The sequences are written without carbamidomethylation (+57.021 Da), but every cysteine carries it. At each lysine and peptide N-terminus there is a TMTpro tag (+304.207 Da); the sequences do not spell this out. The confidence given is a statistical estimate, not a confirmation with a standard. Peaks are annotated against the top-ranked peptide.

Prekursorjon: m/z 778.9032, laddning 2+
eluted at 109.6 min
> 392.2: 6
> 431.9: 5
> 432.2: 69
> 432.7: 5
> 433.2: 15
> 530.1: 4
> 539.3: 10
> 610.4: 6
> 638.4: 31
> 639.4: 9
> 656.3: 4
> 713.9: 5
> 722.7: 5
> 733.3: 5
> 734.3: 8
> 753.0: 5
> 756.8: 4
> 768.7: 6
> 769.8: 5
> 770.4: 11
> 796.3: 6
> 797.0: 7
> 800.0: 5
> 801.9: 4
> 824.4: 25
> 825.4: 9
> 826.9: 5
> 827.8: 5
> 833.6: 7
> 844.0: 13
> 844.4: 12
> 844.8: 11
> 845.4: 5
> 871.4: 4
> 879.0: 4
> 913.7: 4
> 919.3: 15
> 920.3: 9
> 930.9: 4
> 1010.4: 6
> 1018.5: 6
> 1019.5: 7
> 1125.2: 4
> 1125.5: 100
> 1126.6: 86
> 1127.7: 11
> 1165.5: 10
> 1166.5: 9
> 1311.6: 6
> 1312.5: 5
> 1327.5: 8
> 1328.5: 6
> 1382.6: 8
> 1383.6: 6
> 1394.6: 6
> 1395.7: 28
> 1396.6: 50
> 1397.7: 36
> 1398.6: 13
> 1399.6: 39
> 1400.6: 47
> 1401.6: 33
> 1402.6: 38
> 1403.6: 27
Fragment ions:
- 432.2: y3 +WAR
- 733.3: y5 +WD
- 919.3: y6 +W
- 1018.5: y7 +V
- 1165.5: y8 +F
- 392.2: b1 +S
- 539.3: b2 +F
- 638.4: b3 +V
- 824.4: b4 +W
- 1010.4: b5 +W
- 1125.5: b6 +D
- 1311.6: b7 +W
- 1382.6: b8 +A
- 530.1: y4-NH3
- 610.4: a3
- 639.4: b3 M+1
- 825.4: b4 M+1
- 920.3: y6 M+1
- 1126.6: b6 M+1
- 1166.5: y8 M+1
- 1312.5: b7 M+1
- 1383.6: b8 M+1
Candidate sequences:
  SFVWWDWAR, 0.99
Formula: C71[13C]7H102N16[15N]2O16
Calculated mass: 1555.7897 Da
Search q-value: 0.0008
Precursor neutral mass: 1555.792 Da
Specificity: one end was not made by the enzyme
Order not fixed by the main ion series: none

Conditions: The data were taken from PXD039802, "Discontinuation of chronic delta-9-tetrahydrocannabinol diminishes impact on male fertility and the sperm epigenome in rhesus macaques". The sample comes from Macaca mulatta. Digestion protease: trypsin. The spectra were recorded on Orbitrap Fusion. The fragment scans are low resolution (about ±0.5 m/z).